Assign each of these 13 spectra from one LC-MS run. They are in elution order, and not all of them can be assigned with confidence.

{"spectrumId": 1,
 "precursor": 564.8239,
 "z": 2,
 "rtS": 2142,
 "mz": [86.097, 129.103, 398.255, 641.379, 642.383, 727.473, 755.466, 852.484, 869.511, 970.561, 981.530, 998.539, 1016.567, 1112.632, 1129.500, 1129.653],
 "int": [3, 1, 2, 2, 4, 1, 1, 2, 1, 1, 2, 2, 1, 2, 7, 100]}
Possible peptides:
1. RIQKDINEL: 90%
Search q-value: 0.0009 | Organism: Homo sapiens | Order not shown by the fragments: R1-Q3, K4-D5, I6-L9
Annotated peaks: 398.255 [b3]; 641.379 [b5]; 86.097 [immonium L/I]

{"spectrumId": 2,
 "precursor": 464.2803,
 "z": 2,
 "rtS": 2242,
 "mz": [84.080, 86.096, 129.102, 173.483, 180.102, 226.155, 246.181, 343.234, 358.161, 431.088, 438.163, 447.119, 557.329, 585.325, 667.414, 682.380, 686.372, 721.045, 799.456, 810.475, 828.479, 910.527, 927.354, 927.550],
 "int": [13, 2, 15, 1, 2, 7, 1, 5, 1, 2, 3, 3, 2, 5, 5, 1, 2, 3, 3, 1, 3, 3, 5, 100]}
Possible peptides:
1. KLDEVPKV: 90%
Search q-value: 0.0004 | Organism: Homo sapiens | Order not shown by the fragments: D3-V5
Annotated peaks: 246.181 [y2]; 343.234 [y3]; 686.372 [y6]; 799.456 [y7]; 585.325 [b5]; 682.380 [b6]; 810.475 [b7]; 557.329 [a5]; 927.550 [prec]; 84.080 [immonium K-NH3]; 86.096 [immonium L/I]

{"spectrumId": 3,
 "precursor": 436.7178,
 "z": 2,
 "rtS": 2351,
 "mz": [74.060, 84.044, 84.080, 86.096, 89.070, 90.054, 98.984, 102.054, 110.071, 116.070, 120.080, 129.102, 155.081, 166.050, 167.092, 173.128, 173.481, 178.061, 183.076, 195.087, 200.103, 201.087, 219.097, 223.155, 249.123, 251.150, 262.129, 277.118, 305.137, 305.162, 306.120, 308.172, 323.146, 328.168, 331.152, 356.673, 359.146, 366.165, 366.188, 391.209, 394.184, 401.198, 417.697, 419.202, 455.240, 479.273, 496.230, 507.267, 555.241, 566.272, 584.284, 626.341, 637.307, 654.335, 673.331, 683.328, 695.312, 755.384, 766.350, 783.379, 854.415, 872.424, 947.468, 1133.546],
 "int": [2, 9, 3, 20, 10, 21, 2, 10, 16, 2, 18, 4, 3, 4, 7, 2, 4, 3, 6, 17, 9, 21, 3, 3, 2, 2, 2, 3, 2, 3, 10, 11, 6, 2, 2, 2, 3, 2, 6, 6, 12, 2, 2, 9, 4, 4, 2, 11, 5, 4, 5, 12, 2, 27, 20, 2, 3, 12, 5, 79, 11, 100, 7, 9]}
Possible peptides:
1. AQGHIFEA: 99%
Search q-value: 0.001 | Organism: Homo sapiens | Order not shown by the fragments: G3-H4
Annotated peaks: 90.054 [y1]; 219.097 [y2]; 366.165 [y3]; 673.331 [y6]; 401.198 [y7++]; 200.103 [b2]; 394.184 [b4]; 507.267 [b5]; 654.335 [b6]; 783.379 [b7]; 201.087 [y2-H2O]; 183.076 [b2-NH3]; 637.307 [b6-NH3]; 766.350 [b7-NH3]; 366.188 [a4]; 479.273 [a5]; 626.341 [a6]; 755.384 [a7]; 872.424 [prec]; 167.092 [GH-CO internal]; 195.087 [GH internal]; 223.155 [HI-CO internal]; 249.123 [FE-CO internal]; 251.150 [HI internal]; 277.118 [FE internal]; 308.172 [GHI internal]; 323.146 [QGH internal]; 455.240 [GHIF internal]; 84.044 [immonium E-H2O]; 86.096 [immonium L/I]; 102.054 [immonium E]; 110.071 [immonium H]; 120.080 [immonium F]

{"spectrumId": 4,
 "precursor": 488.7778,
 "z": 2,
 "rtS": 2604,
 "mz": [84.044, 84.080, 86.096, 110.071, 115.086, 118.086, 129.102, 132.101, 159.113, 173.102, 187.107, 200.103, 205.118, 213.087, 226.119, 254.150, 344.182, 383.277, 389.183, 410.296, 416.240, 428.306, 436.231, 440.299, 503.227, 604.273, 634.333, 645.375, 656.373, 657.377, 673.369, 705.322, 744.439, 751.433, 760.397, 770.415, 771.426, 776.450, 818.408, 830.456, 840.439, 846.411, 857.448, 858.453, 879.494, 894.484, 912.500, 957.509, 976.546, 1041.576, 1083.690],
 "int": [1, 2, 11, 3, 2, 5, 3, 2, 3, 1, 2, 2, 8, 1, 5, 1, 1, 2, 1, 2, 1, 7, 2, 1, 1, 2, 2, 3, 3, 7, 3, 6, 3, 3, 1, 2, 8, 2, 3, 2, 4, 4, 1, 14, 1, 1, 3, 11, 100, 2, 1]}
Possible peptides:
1. PQYKGVVSV: 90%
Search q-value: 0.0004 | Organism: Homo sapiens | Order not shown by the fragments: K4-V6
Annotated peaks: 118.086 [y1]; 205.118 [y2]; 751.433 [y7]; 879.494 [y8]; 226.119 [b2]; 389.183 [b3]; 673.369 [b6]; 187.107 [y2-H2O]; 645.375 [a6]; 976.546 [prec]; 84.044 [immonium Q-NH3]; 84.080 [immonium K-NH3]

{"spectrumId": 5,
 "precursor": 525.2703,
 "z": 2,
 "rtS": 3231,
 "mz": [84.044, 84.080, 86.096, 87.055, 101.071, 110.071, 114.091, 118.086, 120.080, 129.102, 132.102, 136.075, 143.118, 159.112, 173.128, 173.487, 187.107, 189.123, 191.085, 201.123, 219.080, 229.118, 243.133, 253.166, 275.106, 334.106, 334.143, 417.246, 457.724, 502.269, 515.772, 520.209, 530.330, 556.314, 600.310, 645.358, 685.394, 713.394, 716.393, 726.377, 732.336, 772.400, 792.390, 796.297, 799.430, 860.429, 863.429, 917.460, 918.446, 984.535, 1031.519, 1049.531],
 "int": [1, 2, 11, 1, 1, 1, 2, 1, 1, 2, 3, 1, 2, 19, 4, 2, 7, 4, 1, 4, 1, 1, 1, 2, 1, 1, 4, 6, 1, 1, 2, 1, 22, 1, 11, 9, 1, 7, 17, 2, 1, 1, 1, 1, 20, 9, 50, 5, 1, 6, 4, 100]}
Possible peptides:
1. SVM[Oxidation]ADIREL: 99%
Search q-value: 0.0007 | Organism: Homo sapiens | Order not shown by the fragments: S1-V2, R7-E8
Annotated peaks: 132.102 [y1]; 417.246 [y3]; 530.330 [y4]; 645.358 [y5]; 716.393 [y6]; 863.429 [y7]; 187.107 [b2]; 334.143 [b3]; 520.209 [b5]; 114.091 [y1-H2O]; 243.133 [y2-H2O]; 799.430 [y7-CH4SO]; 159.112 [a2]; 1049.531 [prec]; 191.085 [M[Oxidation]A-CO internal]; 201.123 [DI-CO internal]; 219.080 [M[Oxidation]A internal]; 229.118 [DI internal]; 334.106 [M[Oxidation]AD internal]; 84.044 [immonium E-H2O]; 86.096 [immonium L/I]

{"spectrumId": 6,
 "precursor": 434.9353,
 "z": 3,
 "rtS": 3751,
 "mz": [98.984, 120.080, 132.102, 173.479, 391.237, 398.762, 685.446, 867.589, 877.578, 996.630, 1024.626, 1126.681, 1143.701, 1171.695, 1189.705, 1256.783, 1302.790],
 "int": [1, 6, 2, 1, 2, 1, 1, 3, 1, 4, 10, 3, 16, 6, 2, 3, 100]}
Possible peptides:
1. RLLREKVEFL: 90%
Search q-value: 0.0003 | Organism: Homo sapiens | Order not shown by the fragments: R1-K6, V7-E8
Annotated peaks: 132.102 [y1]; 398.762 [b6++]; 1024.626 [b8]; 1171.695 [b9]; 877.578 [b7-H2O]; 996.630 [a8]; 1143.701 [a9]; 1302.790 [prec]; 120.080 [immonium F]

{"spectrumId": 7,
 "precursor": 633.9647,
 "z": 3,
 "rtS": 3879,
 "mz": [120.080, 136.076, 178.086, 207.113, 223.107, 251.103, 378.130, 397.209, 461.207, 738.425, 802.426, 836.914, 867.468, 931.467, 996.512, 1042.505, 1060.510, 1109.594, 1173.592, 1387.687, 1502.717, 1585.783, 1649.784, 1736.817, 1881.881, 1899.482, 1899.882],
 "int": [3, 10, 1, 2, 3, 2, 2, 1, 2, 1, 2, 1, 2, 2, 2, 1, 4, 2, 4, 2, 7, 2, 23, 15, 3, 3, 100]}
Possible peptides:
1. YSFDDVLEEGKRPPTM[Oxidation]: 99%
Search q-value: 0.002 | Organism: Homo sapiens | Order not shown by the fragments: D5-V6, G10-R12, P13-M16
Annotated peaks: 461.207 [y4]; 802.426 [y7]; 931.467 [y8]; 1060.510 [y9]; 1173.592 [y10]; 1387.687 [y12]; 1502.717 [y13]; 1649.784 [y14]; 1736.817 [y15]; 251.103 [b2]; 397.209 [y4-CH4SO]; 738.425 [y7-CH4SO]; 867.468 [y8-CH4SO]; 996.512 [y9-CH4SO]; 1042.505 [y9-H2O]; 1109.594 [y10-CH4SO]; 1585.783 [y14-CH4SO]; 223.107 [a2]; 1899.882 [prec]; 378.130 [FDD internal]; 120.080 [immonium F]; 136.076 [immonium Y]

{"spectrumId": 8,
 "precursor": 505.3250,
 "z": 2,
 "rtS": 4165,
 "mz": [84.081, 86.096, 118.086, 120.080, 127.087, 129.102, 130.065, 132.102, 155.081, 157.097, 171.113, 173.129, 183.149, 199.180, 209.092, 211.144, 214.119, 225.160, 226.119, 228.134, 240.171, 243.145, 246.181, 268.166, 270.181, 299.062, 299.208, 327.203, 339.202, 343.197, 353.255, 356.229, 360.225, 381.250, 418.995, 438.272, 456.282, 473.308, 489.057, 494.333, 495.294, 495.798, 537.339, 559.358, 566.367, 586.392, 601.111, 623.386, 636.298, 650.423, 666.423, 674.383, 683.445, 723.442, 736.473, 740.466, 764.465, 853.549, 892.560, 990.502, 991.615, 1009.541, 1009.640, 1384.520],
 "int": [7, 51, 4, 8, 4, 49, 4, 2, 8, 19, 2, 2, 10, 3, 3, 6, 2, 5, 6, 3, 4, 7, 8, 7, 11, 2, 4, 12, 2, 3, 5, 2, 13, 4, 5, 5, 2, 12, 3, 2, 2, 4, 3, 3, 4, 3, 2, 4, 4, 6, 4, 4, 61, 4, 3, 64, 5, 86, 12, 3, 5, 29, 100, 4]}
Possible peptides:
1. GVLGPIINKV: 99%
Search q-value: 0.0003 | Order not shown by the fragments: G1-V2
Annotated peaks: 118.086 [y1]; 246.181 [y2]; 360.225 [y3]; 473.308 [y4]; 586.392 [y5]; 683.445 [y6]; 740.466 [y7]; 853.549 [y8]; 157.097 [b2]; 270.181 [b3]; 327.203 [b4]; 537.339 [b6]; 650.423 [b7]; 764.465 [b8]; 892.560 [b9]; 343.197 [y3-NH3]; 456.282 [y4-NH3]; 666.423 [y6-NH3]; 723.442 [y7-NH3]; 438.272 [b9-NH3++]; 129.102 [a2]; 299.208 [a4]; 736.473 [a8]; 1009.640 [prec]; 127.087 [GP-CO internal]; 155.081 [GP internal]; 171.113 [LG internal]; 183.149 [PI-CO internal]; 211.144 [PI internal]; 228.134 [IN internal]; 243.145 [NK internal]; 268.166 [LGP internal]; 356.229 [INK internal]; 381.250 [LGPI internal]; 566.367 [PIINK internal]; 84.081 [immonium K-NH3]; 86.096 [immonium L/I]

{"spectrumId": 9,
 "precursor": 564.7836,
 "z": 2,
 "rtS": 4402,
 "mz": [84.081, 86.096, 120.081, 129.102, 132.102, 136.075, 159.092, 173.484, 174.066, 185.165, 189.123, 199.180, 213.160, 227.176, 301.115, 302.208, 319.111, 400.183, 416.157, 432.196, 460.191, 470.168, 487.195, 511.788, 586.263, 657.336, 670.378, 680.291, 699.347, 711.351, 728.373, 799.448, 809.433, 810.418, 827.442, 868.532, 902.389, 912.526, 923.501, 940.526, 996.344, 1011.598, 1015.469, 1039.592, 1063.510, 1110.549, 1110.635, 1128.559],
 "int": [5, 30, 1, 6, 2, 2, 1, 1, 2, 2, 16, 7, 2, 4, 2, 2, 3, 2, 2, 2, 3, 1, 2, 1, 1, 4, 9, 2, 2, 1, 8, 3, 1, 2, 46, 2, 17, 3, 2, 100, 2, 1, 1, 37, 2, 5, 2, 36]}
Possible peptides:
1. LLSDDSKFGF: 60%
2. none of these: 40%
Annotated peaks: 902.389 [y8]; 1015.469 [y9]; 227.176 [b2]; 199.180 [a2]; 1128.559 [prec]; 84.081 [immonium K-NH3]; 86.096 [immonium L/I]; 120.081 [immonium F]
Probable second peptide in the scan: KLWNDAVIVA (2+), giving 189.123 [y2]; 302.208 [y3]; 657.336 [b5]; 728.373 [b6]; 827.442 [b7]; 940.526 [b8]; 1039.592 [b9]

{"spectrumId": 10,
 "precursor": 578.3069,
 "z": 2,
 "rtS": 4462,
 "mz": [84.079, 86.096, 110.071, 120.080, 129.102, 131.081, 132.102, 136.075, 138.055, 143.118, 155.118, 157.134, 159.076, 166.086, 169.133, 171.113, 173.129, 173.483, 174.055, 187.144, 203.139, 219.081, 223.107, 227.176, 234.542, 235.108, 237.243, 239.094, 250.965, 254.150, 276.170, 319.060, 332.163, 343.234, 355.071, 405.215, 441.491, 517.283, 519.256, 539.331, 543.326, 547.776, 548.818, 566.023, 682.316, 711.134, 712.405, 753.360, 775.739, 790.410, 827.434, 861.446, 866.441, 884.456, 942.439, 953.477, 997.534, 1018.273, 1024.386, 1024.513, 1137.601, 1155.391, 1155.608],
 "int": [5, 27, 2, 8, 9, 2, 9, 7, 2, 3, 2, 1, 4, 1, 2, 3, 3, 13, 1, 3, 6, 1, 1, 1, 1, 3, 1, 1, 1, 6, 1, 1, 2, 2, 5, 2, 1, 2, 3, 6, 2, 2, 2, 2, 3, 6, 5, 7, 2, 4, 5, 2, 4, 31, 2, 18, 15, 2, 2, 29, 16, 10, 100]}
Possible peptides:
1. GTIGDFKAYAL: 99%
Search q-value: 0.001 | Order not shown by the fragments: G1-T2, F6-A8
Annotated peaks: 132.102 [y1]; 203.139 [y2]; 712.405 [y6]; 827.434 [y7]; 884.456 [y8]; 997.534 [y9]; 159.076 [b2]; 790.410 [b8]; 953.477 [b9]; 1024.513 [b10]; 405.215 [y7-H2O++]; 866.441 [y8-H2O]; 254.150 [b3-H2O]; 131.081 [a2]; 1155.608 [prec]; 143.118 [IG-CO internal]; 171.113 [IG internal]; 235.108 [AY internal]; 276.170 [FK internal]; 86.096 [immonium L/I]; 120.080 [immonium F]; 136.075 [immonium Y]

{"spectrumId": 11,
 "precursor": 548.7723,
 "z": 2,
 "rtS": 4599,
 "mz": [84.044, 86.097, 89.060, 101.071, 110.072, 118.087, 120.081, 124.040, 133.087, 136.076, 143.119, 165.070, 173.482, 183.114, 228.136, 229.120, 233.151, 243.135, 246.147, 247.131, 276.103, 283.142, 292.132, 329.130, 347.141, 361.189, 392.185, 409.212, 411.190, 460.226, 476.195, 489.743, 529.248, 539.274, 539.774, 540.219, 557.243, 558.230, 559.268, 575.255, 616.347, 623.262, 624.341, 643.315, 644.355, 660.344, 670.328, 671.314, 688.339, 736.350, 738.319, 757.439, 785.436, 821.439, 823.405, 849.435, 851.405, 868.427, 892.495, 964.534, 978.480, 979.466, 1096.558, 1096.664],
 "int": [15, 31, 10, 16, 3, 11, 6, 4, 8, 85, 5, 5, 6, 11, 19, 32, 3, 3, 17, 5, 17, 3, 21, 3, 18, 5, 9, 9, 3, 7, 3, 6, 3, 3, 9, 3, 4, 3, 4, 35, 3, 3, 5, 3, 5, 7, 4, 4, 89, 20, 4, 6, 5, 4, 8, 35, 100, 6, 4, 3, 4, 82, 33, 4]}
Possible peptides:
1. M[Oxidation]QALDIYQV: 99%
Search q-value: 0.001 | Organism: Homo sapiens | Order not shown by the fragments: M1-Q2
Annotated peaks: 118.087 [y1]; 246.147 [y2]; 409.212 [y3]; 276.103 [b2]; 347.141 [b3]; 460.226 [b4]; 575.255 [b5]; 688.339 [b6]; 851.405 [b7]; 979.466 [b8]; 228.136 [y2-H2O]; 229.120 [y2-NH3]; 392.185 [y3-NH3]; 283.142 [b3-CH4SO]; 329.130 [b3-H2O]; 557.243 [b5-H2O]; 558.230 [b5-NH3]; 624.341 [b6-CH4SO]; 670.328 [b6-H2O]; 671.314 [b6-NH3]; 660.344 [a6]; 823.405 [a7]; 539.774 [prec-H2O++]; 292.132 [YQ internal]; 84.044 [immonium Q-NH3]; 86.097 [immonium L/I]; 101.071 [immonium Q]; 136.076 [immonium Y]

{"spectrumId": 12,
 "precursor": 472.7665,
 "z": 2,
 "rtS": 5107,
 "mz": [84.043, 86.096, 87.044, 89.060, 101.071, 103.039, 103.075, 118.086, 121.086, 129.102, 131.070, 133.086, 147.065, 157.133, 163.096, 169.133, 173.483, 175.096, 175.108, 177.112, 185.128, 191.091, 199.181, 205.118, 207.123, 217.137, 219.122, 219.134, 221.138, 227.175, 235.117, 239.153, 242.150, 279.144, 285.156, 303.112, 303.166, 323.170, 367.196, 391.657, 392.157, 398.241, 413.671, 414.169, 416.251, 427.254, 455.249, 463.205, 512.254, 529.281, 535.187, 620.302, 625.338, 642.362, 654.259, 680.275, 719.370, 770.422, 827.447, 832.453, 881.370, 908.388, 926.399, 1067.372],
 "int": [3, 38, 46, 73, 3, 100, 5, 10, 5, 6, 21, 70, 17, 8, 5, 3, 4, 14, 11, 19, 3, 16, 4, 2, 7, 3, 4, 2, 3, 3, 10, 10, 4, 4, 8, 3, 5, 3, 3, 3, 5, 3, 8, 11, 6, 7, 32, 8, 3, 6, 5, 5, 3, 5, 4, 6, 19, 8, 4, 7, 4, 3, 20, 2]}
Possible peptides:
1. LMNGLIQGV: 90%
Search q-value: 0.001 | Order not shown by the fragments: L1-L5
Annotated peaks: 118.086 [y1]; 175.108 [y2]; 303.166 [y3]; 416.251 [y4]; 529.281 [b5]; 642.362 [b6]; 770.422 [b7]; 827.447 [b8]; 285.156 [y3-H2O]; 398.241 [y4-H2O]; 512.254 [b5-NH3]; 625.338 [b6-NH3]; 217.137 [a2]; 86.096 [immonium L/I]; 101.071 [immonium Q]

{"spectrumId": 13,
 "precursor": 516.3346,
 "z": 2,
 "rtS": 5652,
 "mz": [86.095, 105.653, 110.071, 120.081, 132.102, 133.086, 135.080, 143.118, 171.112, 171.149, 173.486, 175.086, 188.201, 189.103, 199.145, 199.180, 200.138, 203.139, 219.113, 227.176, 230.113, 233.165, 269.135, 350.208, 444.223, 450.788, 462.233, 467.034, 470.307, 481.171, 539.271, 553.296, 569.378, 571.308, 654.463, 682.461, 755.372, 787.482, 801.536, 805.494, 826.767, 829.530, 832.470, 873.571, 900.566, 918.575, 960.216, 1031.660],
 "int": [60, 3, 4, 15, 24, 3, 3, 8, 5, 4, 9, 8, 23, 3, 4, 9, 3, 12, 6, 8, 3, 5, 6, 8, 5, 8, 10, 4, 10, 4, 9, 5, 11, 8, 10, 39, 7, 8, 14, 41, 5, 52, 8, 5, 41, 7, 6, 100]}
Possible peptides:
1. LLSRVLFAL: 99%
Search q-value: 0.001 | Organism: Homo sapiens | Order not shown by the fragments: S3-R4
Annotated peaks: 132.102 [y1]; 203.139 [y2]; 350.208 [y3]; 805.494 [y7]; 918.575 [y8]; 227.176 [b2]; 470.307 [b4]; 569.378 [b5]; 682.461 [b6]; 829.530 [b7]; 900.566 [b8]; 450.788 [b8++]; 787.482 [y7-H2O]; 199.180 [a2]; 654.463 [a6]; 801.536 [a7]; 1031.660 [prec]; 219.113 [FA internal]; 86.095 [immonium L/I]; 120.081 [immonium F]

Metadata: The sample was obtained from Homo sapiens. Sample conditions: run type: fraction series; strain: SK-N-MC expressing HLA-A*02:01; material: cells; health: Ewing sarcoma; treatment: untreated; extract: HLA class I peptides (bb7.2 immunoprecipitation); fraction: 5. Protease digestion: not performed. Instrument | Orbitrap Fusion.